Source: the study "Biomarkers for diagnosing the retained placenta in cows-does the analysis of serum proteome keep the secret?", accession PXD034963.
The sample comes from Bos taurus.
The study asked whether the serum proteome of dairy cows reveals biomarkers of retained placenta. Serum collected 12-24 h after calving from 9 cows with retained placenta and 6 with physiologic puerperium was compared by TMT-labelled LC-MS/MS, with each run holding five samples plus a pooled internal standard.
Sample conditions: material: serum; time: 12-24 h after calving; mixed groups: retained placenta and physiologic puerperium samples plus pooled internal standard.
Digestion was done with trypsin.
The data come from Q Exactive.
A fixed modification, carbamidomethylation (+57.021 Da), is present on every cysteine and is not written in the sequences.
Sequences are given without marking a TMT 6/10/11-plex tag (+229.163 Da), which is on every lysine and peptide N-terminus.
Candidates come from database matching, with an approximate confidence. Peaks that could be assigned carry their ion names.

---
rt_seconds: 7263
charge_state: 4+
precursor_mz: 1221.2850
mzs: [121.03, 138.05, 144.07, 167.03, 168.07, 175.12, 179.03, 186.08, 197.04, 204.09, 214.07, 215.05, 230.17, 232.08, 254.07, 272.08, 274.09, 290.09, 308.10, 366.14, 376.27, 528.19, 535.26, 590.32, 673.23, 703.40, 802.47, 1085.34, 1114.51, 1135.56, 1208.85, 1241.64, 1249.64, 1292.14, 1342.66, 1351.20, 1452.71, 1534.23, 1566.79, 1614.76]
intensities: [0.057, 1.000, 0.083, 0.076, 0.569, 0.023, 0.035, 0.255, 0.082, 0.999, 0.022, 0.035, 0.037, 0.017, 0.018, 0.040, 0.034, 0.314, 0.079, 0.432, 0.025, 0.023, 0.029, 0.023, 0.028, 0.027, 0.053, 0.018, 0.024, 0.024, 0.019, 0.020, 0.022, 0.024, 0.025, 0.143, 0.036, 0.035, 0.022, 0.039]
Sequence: unassigned